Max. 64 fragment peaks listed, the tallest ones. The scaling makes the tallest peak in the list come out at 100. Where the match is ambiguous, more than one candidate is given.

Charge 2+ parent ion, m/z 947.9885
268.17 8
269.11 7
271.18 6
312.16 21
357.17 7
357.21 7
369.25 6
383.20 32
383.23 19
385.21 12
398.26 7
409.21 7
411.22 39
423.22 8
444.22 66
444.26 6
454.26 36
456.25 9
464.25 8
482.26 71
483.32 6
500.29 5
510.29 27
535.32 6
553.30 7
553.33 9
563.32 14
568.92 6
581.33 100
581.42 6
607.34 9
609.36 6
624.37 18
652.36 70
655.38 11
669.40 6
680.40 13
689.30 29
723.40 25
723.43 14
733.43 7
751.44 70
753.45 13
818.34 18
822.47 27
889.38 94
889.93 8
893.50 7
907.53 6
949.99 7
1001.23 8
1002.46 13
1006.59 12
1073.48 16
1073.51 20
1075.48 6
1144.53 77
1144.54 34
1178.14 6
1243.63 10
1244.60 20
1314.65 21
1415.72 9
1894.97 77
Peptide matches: {"APVDVVAVAALAENMPDGR": "confident"}
Elemental formula: C81H135N23O27S
Monoisotopic mass: 1893.9618 Da
Precursor error: +0.3 ppm
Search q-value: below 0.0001
Measured neutral mass: 1893.962 Da
Matched peaks: 444.22: y(4), 689.30: y(6), 818.34: y(7), 889.38: y(8), 1002.46: y(9), 1073.51: y(10), 1144.54: y(11), 1243.63: y(12), 1314.65: y(13), 268.17: b(3), 383.20: b(4), 482.26: b(5), 581.33: b(6), 652.36: b(7), 751.44: b(8), 822.47: b(9), 893.50: b(10), 1006.59: b(11), 464.25: b(5)-H2O, 563.32: b(6)-H2O, 733.43: b(8)-H2O, 454.26: a(5), 553.33: a(6), 624.37: a(7), 1894.97: prec, 312.16: int(PVD), 385.21: int(DVVA), 411.22: int(PVDV)

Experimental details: Material from Caulobacter vibrioides NA1000 was analysed. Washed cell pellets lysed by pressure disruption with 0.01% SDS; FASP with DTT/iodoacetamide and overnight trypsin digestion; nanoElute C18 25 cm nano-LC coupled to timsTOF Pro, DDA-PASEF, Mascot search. The sample: strain: NA1000; material: whole cells. Protease for the digest: trypsin. Tandem mass spectra were obtained on timsTOF Pro.